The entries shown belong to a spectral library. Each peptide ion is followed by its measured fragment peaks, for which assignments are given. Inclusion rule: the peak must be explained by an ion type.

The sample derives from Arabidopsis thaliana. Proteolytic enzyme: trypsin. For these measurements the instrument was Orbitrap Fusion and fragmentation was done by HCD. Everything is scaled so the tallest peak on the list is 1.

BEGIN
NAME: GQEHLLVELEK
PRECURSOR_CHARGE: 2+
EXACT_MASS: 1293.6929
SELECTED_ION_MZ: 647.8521
102.055 -> I=0.380 E immonium
110.071 -> I=0.266 H immonium
129.102 -> I=0.569 y1-H2O
130.086 -> I=0.471 y1-NH3
147.112 -> I=0.851 y1
169.060 -> I=0.256 b2-NH3
186.089 -> I=0.821 b2
258.144 -> I=0.613 y2-H2O
276.156 -> I=0.469 y2
389.239 -> I=0.423 y3
424.194 -> I=0.282 a4
452.189 -> I=0.558 b4
490.793 -> I=0.608 y8^2
518.282 -> I=0.331 y4
537.277 -> I=0.329 a5
546.309 -> I=0.191 y9-H2O^2
565.273 -> I=0.810 b5
610.831 -> I=0.222 y10-NH3^2
617.350 -> I=0.438 y5
639.340 -> I=0.226 precursor-NH3^2
678.358 -> I=0.648 b6
730.434 -> I=0.826 y6
777.424 -> I=0.573 b7
843.519 -> I=0.936 y7
906.468 -> I=1.000 b8
980.575 -> I=0.553 y8
1109.619 -> I=0.439 y9
1148.585 -> I=0.296 b10
END
P(correct): 99%

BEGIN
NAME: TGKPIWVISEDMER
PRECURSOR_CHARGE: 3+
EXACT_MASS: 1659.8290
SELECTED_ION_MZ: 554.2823
159.077 -> I=0.040 b2
159.091 -> I=0.241 W immonium
173.128 -> I=0.055 internal IS-CO
175.118 -> I=0.209 y1
183.148 -> I=0.110 internal PI-CO
186.123 -> I=0.041 internal GK
189.086 -> I=0.085 internal SE-CO
201.122 -> I=0.048 internal IS
211.143 -> I=0.071 internal PI
217.081 -> I=0.077 internal SE
258.159 -> I=0.047 internal WV-CO
286.154 -> I=0.035 internal WV
287.170 -> I=0.053 b3
304.160 -> I=0.030 y2
332.107 -> I=0.081 internal SED
342.196 -> I=0.085 b6^2
391.731 -> I=0.044 b7^2
397.223 -> I=0.190 internal PIW
435.201 -> I=0.257 y3
496.292 -> I=0.124 internal PIWV
525.317 -> I=0.030 internal KPIW
533.203 -> I=0.029 y4-NH3
550.227 -> I=0.295 y4
679.270 -> I=0.234 y5
683.386 -> I=0.416 b6
766.302 -> I=1.000 y6
782.454 -> I=0.418 b7
879.385 -> I=0.381 y7
978.452 -> I=0.056 y8
979.454 -> I=0.065 y8 isotope
END
P(correct): 99%

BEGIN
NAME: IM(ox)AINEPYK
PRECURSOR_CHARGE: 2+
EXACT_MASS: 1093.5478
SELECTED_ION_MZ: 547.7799
84.081 -> I=0.038 K-NH3 immonium
86.097 -> I=0.581 L/I immonium
129.104 -> I=0.097 y1-H2O
130.088 -> I=0.044 y1-NH3
147.113 -> I=0.087 y1
191.087 -> I=0.059 internal M(ox)A-CO
197.130 -> I=0.109 b2-CH4SO
219.082 -> I=0.088 internal M(ox)A
261.130 -> I=0.191 b2
310.181 -> I=0.053 y2
332.169 -> I=0.143 b3
407.236 -> I=0.453 y3
515.791 -> I=0.232 precursor-CH4SO^2
650.327 -> I=0.222 y5
688.336 -> I=0.043 b6
763.411 -> I=0.234 y6
834.449 -> I=1.000 y7
917.488 -> I=0.138 y8-CH4SO
981.489 -> I=0.211 y8
END
P(correct): 99%

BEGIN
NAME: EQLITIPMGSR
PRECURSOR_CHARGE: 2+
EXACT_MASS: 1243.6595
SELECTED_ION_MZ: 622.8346
86.096 -> I=0.108 L/I immonium
102.054 -> I=0.072 a1
240.097 -> I=0.359 b2-H2O
258.109 -> I=0.290 b2
353.181 -> I=0.356 b3-H2O
530.243 -> I=0.142 y5-NH3
547.265 -> I=0.573 y5
660.349 -> I=0.167 y6
761.397 -> I=1.000 y7
874.482 -> I=0.467 y8
987.565 -> I=0.356 y9
END
P(correct): 99%

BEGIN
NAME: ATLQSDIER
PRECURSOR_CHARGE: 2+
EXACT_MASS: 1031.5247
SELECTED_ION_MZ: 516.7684
84.044 -> I=0.054 E-H2O immonium
86.096 -> I=0.803 L/I immonium
101.071 -> I=0.061 Q immonium
145.097 -> I=0.225 a2
155.082 -> I=0.076 b2-H2O
158.093 -> I=0.038 y1-NH3
173.092 -> I=0.204 b2
175.119 -> I=0.256 y1
187.144 -> I=0.168 internal TL-CO
197.128 -> I=0.058 internal TL-H2O
215.139 -> I=0.067 internal TL
242.150 -> I=0.215 internal LQ
268.166 -> I=0.235 b3-H2O
287.132 -> I=0.028 y2-NH3
304.162 -> I=0.087 y2
365.180 -> I=0.096 y6-H2O^2
374.185 -> I=0.058 y6^2
417.244 -> I=0.227 y3
422.212 -> I=0.036 y7-NH3^2
430.726 -> I=0.072 y7^2
508.251 -> I=0.045 precursor-NH3^2
532.273 -> I=0.163 y4
619.304 -> I=1.000 y5
729.348 -> I=0.143 y6-H2O
730.334 -> I=0.297 y6-NH3
747.362 -> I=0.837 y6
860.445 -> I=0.452 y7
END
P(correct): 99%